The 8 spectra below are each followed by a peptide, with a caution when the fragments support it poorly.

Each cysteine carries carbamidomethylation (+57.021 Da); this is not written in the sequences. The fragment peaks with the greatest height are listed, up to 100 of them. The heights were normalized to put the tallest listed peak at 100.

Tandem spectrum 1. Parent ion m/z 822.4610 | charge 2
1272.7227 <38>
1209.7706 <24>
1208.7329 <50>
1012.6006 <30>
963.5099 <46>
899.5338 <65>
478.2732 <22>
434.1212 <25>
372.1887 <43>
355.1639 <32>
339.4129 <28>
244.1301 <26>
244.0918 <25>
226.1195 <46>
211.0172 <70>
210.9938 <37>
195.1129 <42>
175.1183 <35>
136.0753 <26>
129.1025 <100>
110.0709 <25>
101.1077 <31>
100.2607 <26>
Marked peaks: 175.1183 is y1 +R; 963.5099 is y9; 1272.7227 is y12 +PVI; 244.1301 is b2 +KD; 372.1887 is b3 +Q; 899.5338 is y9-CH4SO; 1208.7329 is y12-CH4SO; 226.1195 is b2-H2O; 355.1639 is b3-NH3; 101.1077 is a1
Likeliest peptide: KDQPVIGM[+15.9949]TILSGLR 90%
Mods: oxidation on M8
Formula: C71H126N20O22S
Monoisotopic mass: 1642.9076 Da
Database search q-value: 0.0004

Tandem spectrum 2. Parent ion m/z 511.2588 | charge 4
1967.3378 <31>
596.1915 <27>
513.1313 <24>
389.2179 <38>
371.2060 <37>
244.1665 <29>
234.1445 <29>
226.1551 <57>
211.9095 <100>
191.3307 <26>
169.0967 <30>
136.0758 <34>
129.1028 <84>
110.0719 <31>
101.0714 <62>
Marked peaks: 234.1445 is y2 +SK; 371.2060 is y3 +H; 226.1551 is b2 +KP; 389.2179 is b3 +Y; 129.1028 is y1-H2O; 101.0714 is immonium Q; 110.0719 is immonium H; 136.0758 is immonium Y
Likeliest peptide: KPYPNQQVNDM[+15.9949]IVQHSK 90%
Mods: oxidation on M11
Formula: C88H140N26O28S
Monoisotopic mass: 2041.0051 Da
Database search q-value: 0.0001

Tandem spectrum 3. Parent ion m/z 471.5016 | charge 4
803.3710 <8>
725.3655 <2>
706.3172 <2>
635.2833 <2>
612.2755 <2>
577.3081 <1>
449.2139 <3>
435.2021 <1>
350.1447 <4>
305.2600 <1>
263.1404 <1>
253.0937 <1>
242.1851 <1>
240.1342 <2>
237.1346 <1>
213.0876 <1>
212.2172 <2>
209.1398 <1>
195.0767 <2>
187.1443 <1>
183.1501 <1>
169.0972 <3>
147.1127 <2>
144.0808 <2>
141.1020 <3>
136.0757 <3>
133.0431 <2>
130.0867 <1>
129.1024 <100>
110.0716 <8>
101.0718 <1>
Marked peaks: 147.1127 is y1 +K; 435.2021 is y3 +CQ; 635.2833 is y5 +AE; 706.3172 is y6 +A; 803.3710 is y7 +P; 577.3081 is b5; 129.1024 is y1-H2O; 130.0867 is y1-NH3; 101.0718 is immonium Q; 110.0716 is immonium H; 133.0431 is immonium C(cam); 136.0757 is immonium Y
Likeliest peptide: VKPDHVYLKPAAECQK 90%
Mods: only the fixed ones
Formula: C84H135N23O24S
Monoisotopic mass: 1881.9771 Da
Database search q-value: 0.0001

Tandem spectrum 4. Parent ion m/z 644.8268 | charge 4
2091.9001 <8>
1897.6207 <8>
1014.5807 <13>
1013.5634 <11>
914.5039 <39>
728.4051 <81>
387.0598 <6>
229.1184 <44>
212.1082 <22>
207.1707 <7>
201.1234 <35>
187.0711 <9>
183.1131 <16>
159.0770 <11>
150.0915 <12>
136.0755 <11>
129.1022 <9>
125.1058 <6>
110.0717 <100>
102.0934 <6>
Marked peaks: 728.4051 is y7; 914.5039 is y9 +SV; 1013.5634 is y10 +V; 229.1184 is b2 +ID; 201.1234 is a2; 159.0770 is int. AS; 187.0711 is int. DA; 110.0717 is immonium H; 136.0755 is immonium Y
Likeliest peptide: IDASTGDLHYGAGPAHVSVPGLSQAR 60%

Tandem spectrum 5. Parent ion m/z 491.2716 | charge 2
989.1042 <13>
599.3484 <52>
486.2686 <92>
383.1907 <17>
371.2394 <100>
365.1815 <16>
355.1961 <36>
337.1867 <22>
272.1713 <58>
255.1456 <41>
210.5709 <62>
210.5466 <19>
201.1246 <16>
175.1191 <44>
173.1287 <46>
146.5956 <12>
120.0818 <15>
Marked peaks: 175.1191 is y1 +R; 272.1713 is y2 +P; 371.2394 is y3 +V; 486.2686 is y4 +D; 599.3484 is y5 +L; 383.1907 is b4; 255.1456 is y2-NH3; 365.1815 is b4-H2O; 355.1961 is a4; 173.1287 is int. SL-CO; 201.1246 is int. SL
Likeliest peptide: [-17.0265]-QASLLDVPR 99%
Mods: cyclisation to pyroglutamate on the N-terminus
Formula: C43H72N12O14
Monoisotopic mass: 980.5291 Da
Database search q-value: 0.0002

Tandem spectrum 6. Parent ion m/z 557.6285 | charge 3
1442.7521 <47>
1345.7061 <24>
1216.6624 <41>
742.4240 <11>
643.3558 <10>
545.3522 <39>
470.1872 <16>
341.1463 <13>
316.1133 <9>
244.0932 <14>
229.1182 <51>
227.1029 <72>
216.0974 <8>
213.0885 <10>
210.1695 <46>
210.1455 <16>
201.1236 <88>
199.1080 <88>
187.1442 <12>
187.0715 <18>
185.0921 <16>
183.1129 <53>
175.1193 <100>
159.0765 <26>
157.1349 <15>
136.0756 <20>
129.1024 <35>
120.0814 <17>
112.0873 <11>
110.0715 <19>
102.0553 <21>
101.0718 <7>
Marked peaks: 175.1193 is y1 +R; 545.3522 is y4 +TLR; 1216.6624 is y10; 1345.7061 is y11 +E; 1442.7521 is y12 +P; 229.1182 is b2 +ID; 643.3558 is y5-NH3; 742.4240 is y6-NH3; 201.1236 is a2; 185.0921 is int. DP-CO; 199.1080 is int. PE-CO; 213.0885 is int. DP; 216.0974 is int. EN-CO; 227.1029 is int. PE; 244.0932 is int. EN; 341.1463 is int. PEN; 470.1872 is int. PENE; 102.0553 is immonium E; 112.0873 is immonium R-NH3
Likeliest peptide: IDPENETLVDTLRR 90%
Mods: none
Formula: C70H119N21O26
Monoisotopic mass: 1669.8635 Da
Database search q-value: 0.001

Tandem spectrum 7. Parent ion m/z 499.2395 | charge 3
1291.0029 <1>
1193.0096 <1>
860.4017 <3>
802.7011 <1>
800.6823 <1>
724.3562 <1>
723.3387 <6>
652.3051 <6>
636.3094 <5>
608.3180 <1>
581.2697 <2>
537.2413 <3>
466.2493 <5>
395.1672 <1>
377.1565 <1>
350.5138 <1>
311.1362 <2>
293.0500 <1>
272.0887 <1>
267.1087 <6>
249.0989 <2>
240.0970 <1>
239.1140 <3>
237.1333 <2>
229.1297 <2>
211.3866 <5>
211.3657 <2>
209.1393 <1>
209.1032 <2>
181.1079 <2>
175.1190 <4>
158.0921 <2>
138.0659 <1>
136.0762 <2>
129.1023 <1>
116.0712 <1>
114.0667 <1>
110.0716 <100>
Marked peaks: 175.1190 is y1 +R; 581.2697 is y5; 652.3051 is y6 +A; 723.3387 is y7 +A; 860.4017 is y8 +H; 267.1087 is b2 +HE; 395.1672 is b3 +Q; 537.2413 is b5 +AA; 636.3094 is b6 +V; 158.0921 is y1-NH3; 229.1297 is y2-NH3; 249.0989 is b2-H2O; 377.1565 is b3-H2O; 239.1140 is a2; 608.3180 is a6; 181.1079 is int. HA-CO; 209.1032 is int. HA; 209.1393 is int. VH-CO; 237.1333 is int. VH; 110.0716 is immonium H; 136.0762 is immonium Y
Likeliest peptide: HEQAAVHAADGYAR 99%
Mods: none
Formula: C63H94N22O21
Monoisotopic mass: 1494.6964 Da
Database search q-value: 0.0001

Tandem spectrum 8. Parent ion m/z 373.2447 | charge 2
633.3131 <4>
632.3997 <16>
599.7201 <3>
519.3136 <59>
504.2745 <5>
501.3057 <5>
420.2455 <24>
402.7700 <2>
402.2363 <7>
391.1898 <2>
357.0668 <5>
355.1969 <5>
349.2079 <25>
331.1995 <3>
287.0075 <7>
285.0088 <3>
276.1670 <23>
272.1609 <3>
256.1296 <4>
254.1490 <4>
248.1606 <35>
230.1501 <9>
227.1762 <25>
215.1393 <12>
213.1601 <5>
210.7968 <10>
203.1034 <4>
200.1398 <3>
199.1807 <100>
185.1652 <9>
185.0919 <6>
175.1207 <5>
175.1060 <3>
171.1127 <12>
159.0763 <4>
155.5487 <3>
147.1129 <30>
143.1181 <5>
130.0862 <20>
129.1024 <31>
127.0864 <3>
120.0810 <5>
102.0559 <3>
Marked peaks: 147.1129 is y1 +K; 248.1606 is y2 +T; 349.2079 is y3 +T; 420.2455 is y4 +A; 519.3136 is y5 +V; 632.3997 is y6 +L; 227.1762 is b2 +LL; 129.1024 is y1-H2O; 130.0862 is y1-NH3; 230.1501 is y2-H2O; 331.1995 is y3-H2O; 402.2363 is y4-H2O; 501.3057 is y5-H2O; 199.1807 is a2; 143.1181 is int. VA-CO; 171.1127 is int. VA; 175.1060 is int. TT-CO; 185.0919 is int. TT-H2O; 185.1652 is int. LV-CO; 203.1034 is int. TT; 213.1601 is int. LV; 254.1490 is int. VAT-H2O; 272.1609 is int. VAT
Likeliest peptide: LLVATTK 99%
Mods: none
Formula: C34H64N8O10
Monoisotopic mass: 744.4745 Da
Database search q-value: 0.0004

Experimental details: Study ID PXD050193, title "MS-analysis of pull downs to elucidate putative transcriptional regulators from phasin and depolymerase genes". Sample organism: Cupriavidus necator H16. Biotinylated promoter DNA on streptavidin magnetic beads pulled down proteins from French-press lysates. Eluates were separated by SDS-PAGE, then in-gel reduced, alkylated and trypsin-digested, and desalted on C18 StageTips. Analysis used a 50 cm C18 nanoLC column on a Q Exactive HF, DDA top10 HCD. Protein cleavage by trypsin. Spectrometer: Q Exactive HF. These are deconvoluted peaks, so an ion of higher charge, the precursor included, can appear at its 1+ m/z.